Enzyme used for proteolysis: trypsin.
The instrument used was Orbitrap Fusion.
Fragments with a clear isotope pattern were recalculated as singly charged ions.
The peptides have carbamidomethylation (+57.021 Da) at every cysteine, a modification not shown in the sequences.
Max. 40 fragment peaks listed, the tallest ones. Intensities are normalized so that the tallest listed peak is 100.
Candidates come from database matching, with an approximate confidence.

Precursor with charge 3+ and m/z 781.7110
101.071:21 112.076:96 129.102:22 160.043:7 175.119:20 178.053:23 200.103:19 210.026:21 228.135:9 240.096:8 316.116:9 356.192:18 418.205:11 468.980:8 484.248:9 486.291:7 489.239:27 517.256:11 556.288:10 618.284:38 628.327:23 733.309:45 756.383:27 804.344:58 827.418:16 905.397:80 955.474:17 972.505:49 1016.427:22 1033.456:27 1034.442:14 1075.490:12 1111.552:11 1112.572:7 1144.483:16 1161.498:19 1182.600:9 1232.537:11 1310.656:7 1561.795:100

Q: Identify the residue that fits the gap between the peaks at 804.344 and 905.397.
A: The gap amounts to 101.053; the matching residue is threonine (T) at residue mass 101.048.

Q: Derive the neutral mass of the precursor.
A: The value is 2342.111 Da, the product of (m/z − 1.00728) and 3.

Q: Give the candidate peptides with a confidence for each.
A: KADEALGAAQK(+27.99)AQQTADEANER, probability 0.90

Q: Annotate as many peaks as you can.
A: 101.071 Imm-Q | 175.119 y1 | 200.103 internal AQ | 356.192 internal AQK(+27.99) | 418.205 y3 | 484.248 internal QK(+27.99)AQ | 489.239 y4 | 556.288 b11(2+) | 618.284 y5 | 628.327 b6 | 733.309 y6 | 756.383 b8 | 804.344 y7 | 827.418 b9 | 905.397 y8 | 955.474 b10 | 1016.427 y9-17 | 1033.456 y9 | 1111.552 b11 | 1144.483 y10-17 | 1161.498 y10 | 1182.600 b12 | 1232.537 y11 | 1310.656 b13

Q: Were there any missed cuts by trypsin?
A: 1 missed, following K1.

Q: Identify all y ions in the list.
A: y1, y3, y4, y5, y6, y7, y8, y9, y10 and y11.

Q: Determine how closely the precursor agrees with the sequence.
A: Expected m/z 781.7106; deviation +0.6 ppm.

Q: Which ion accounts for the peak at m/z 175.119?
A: That's y1 at m/z 175.119, in other words the last residue (R), charge 1+.